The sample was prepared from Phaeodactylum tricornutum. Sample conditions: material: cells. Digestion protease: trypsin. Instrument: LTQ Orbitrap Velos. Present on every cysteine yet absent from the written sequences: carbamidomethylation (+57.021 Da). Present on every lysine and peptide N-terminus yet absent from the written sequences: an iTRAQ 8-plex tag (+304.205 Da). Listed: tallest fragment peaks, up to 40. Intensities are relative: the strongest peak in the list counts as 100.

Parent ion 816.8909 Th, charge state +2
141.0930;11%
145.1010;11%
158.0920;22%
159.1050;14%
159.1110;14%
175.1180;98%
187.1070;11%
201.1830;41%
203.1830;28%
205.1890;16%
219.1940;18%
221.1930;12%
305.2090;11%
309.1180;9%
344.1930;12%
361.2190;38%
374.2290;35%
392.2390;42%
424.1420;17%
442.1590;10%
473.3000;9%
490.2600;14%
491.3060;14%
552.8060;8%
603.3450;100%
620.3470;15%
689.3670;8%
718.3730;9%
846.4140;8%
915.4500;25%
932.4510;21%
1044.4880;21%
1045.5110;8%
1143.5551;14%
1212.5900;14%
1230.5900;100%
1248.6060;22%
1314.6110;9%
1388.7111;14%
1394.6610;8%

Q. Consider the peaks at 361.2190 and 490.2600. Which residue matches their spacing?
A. The spacing comes out at 129.0410. That corresponds to glutamate (E), residue mass 129.0426.

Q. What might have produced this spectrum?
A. {"SVES(+79.97)QDLESVR": "confident, 99%"}

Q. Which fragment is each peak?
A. 158.0920 = y1-NH3, 159.1110 = int(SV-CO), 175.1180 = y1, 187.1070 = int(SV), 305.2090 = intact tag, 344.1930 = y3-NH3, 361.2190 = y3, 392.2390 = b1, 473.3000 = b2-H2O, 490.2600 = y4, 491.3060 = b2, 603.3450 = y5, 620.3470 = b3, 689.3670 = b4-H3PO4, 718.3730 = y6, 915.4500 = y8-H3PO4, 932.4510 = b6-H3PO4, 1044.4880 = y9-H3PO4, 1143.5551 = y10-H3PO4

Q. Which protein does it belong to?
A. GtrA-like protein domain-containing protein (PHATRDRAFT_38511, B7G629), residues 35 to 45.